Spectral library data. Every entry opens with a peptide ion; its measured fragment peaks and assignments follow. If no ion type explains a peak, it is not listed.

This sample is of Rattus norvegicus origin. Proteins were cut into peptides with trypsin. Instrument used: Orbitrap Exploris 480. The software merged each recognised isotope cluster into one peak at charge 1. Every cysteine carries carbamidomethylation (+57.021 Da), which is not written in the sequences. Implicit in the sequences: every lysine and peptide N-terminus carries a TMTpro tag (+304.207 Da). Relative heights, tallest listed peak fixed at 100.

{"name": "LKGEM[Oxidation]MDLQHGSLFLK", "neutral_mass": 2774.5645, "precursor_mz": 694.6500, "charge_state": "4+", "mass": [110.071,120.080,195.087,282.119,305.213,418.298,451.319,564.403,711.473,824.554,850.599,911.586,968.606,1036.663,1105.667,1119.699,1183.696,1365.766,1429.765,1478.849,1542.849,1606.908,1670.905,1864.983,1888.017,1934.012,2001.105], "i": [100,6,11,4,12,12,72,52,50,14,18,26,42,17,15,6,17,65,66,32,32,44,38,21,24,5,14], "ion": ["imm. H","imm. F","int. HG","int. HGS","whole tag","b1","y1","y2","y3","y4","b2","y5","y6","b4","y7","b5-CH4SO","b5","b7-CH4SO","b7","b8-CH4SO","b8","b9-CH4SO","b9","b11","b12-CH4SO","b12-H2O","b13-CH4SO"]}
How sure: 95%